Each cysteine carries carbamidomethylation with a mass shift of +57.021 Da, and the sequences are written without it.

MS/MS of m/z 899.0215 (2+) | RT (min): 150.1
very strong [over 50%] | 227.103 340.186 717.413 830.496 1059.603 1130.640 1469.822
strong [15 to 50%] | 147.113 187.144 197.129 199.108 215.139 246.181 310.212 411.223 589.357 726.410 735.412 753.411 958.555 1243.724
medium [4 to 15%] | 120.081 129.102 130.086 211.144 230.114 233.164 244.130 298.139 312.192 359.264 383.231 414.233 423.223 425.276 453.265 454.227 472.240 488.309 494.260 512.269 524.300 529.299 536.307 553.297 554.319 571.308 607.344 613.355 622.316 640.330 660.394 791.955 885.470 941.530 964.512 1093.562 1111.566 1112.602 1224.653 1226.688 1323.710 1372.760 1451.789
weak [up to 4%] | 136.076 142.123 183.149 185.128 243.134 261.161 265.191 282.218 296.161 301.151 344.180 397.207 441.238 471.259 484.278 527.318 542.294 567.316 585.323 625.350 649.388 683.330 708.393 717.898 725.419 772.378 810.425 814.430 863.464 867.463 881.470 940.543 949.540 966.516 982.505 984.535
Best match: LTIPELATQLGATELVK
Assignment confidence: near certain, 99%
Calculated mass: 1796.0295 Da
Precursor error: -0.6 ppm
Share of listed intensity explained: 80%
Bonds covered: 15 of 16
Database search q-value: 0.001
Measured neutral mass: 1796.028 Da
Cleavage: one end was not made by the enzyme
Residues whose order the peaks leave open: L1-T2
Annotated peaks: 129.102 is y1-H2O, 130.086 is y1-NH3, 147.113 is y1, 183.149 is int(IP-CO), 185.128 is int(LA), 187.144 is a2, 197.129 is b2-H2O, 199.108 is int(PE-CO), 211.144 is int(IP), 215.139 is b2, 227.103 is int(PE), 230.114 is int(TQ), 243.134 is int(EL), 246.181 is y2, 301.151 is int(ATQ), 310.212 is b3-H2O, 312.192 is int(TIP), 340.186 is int(IPE), 344.180 is int(TEL), 359.264 is y3, 411.223 is int(PELA), 414.233 is int(LATQ), 425.276 is b4, 488.309 is y4, 512.269 is int(PELAT), 536.307 is b5-H2O, 554.319 is b5, 589.357 is y5, 613.355 is y12-H2O^2, 640.330 is int(PELATQ), 649.388 is b6-H2O, 660.394 is y6, 717.413 is y7, 726.410 is y14-H2O^2, 735.412 is y14^2, 791.955 is y15^2, 830.496 is y8, 940.543 is y9-H2O, 941.530 is y9-NH3, 949.540 is b9-H2O, 958.555 is y9, 1059.603 is y10, 1130.640 is y11, 1226.688 is y12-NH3, 1243.724 is y12, 1372.760 is y13, 1469.822 is y14

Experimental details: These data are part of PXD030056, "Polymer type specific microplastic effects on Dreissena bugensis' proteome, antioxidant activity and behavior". The sample was sourced from Dreissena rostriformis bugensis. Experimental condition: material: digestive gland. enzyme=trypsin. Instrument of acquisition: Q Exactive HF-X.